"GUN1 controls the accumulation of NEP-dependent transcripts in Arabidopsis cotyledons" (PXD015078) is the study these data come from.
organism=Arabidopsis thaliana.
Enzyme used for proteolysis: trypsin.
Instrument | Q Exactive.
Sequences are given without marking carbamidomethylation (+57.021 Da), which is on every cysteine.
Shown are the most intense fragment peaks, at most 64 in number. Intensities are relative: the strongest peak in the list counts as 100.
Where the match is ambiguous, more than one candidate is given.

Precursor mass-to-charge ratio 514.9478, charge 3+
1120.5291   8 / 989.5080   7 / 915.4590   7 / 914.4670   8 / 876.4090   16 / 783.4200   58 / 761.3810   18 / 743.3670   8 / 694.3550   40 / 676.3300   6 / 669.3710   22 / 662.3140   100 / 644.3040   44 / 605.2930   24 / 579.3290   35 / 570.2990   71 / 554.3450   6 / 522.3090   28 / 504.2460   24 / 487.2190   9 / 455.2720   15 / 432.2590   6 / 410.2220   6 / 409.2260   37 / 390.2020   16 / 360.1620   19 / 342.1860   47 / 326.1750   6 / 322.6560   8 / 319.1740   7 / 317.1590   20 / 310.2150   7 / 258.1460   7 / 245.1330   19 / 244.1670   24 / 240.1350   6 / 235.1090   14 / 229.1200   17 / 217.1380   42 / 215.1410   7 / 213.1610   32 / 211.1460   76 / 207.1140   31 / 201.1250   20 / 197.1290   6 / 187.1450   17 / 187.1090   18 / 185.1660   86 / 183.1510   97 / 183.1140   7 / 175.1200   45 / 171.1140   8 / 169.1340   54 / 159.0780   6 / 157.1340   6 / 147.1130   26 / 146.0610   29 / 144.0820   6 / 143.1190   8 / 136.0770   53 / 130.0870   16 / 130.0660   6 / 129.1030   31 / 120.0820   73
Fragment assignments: 147.1130: y_1 +K | 390.2020: y_3 +NE | 504.2460: y_4 +N | 605.2930: y_5 +T | 662.3140: y_6 +G | 761.3810: y_7 +V | 876.4090: y_8 +D | 989.5080: y_9 +L | 1120.5291: y_10 +M | 213.1610: b_2 +VL | 310.2150: b_3 +P | 554.3450: b_5 +IM | 129.1030: y_1-H2O | 130.0870: y_1-NH3 | 258.1460: y_2-H2O | 130.0660: y_2-NH3^2 | 487.2190: y_4-NH3 | 644.3040: y_6-H2O | 322.6560: y_6-H2O^2 | 743.3670: y_7-H2O | 185.1660: a_2 | 342.1860: int(PIM) | 360.1620: int(MLD) | 455.2720: int(LPIM) | 570.2990: int(PIMLD) | 669.3710: int(PIMLDV)
Peptide candidates: {"VLPIMLDVGTNNEK": 0.99}
PTMs: none | Monoisotopic mass: 1541.8123 Da | Precursor error: +6.0 ppm | Share of listed intensity explained: 41% | Bond coverage: 11 of 13 | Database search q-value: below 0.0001 | Measured neutral mass: 1541.822 Da